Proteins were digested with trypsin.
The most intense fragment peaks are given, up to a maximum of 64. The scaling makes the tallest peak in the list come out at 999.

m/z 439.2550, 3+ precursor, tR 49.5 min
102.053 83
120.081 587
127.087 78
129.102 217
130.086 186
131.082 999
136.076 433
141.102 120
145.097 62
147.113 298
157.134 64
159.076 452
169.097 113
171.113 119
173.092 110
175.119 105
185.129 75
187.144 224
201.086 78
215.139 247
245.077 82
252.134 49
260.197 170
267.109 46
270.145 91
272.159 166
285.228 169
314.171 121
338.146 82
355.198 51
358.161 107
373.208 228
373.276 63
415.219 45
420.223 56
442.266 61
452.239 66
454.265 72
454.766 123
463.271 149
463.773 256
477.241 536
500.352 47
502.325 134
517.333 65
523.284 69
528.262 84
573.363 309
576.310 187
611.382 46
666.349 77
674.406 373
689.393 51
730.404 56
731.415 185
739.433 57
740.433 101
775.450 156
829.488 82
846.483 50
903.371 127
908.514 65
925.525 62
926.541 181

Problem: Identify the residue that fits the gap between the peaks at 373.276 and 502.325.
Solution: Peak-to-peak difference 129.049; matches glutamate (E), residue mass 129.043.

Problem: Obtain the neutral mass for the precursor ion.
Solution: The calculation (m/z − 1.00728) × 3 returns 1314.743 Da.

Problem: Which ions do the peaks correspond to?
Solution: 147.113 [y1 +K], 260.197 [y2 +I], 373.276 [y3 +L], 187.144 [y3++], 502.325 [y4 +E], 573.363 [y5 +A], 674.406 [y6 +T], 775.450 [y7 +T], 846.483 [y8 +A], 159.076 [b2 +SA], 272.159 [b3 +L], 373.208 [b4 +T], 129.102 [y1-H2O], 130.086 [y1-NH3], 925.525 [y9-H2O], 463.271 [y9-H2O++], 355.198 [b4-H2O], 523.284 [b6-H2O], 131.082 [a2], 141.102 [int(PA-CO)], 145.097 [int(AT-CO)], 157.134 [int(AL-CO)], 169.097 [int(PA)], 173.092 [int(AT)], 185.129 [int(AL)], 201.086 [int(AE)], 215.139 [int(LT)], 252.134 [int(TPA-H2O)], 270.145 [int(TPA)], 314.171 [int(AEL)], 415.219 [int(TAEL)]

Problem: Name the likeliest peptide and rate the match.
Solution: SALTPATTAELIK
Conf.: 0.99
Runners-up: none in contention

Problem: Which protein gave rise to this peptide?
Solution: Saccharopine dehydrogenase [NAD(+), L-lysine-forming] (SMACR_02849, A0A8S8ZV45), residues 133 to 145.

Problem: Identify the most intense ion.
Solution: At m/z 131.082: a2, corresponding to the first 2 residues (SA), charge 1+, minus CO.

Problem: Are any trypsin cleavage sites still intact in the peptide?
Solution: No site was missed.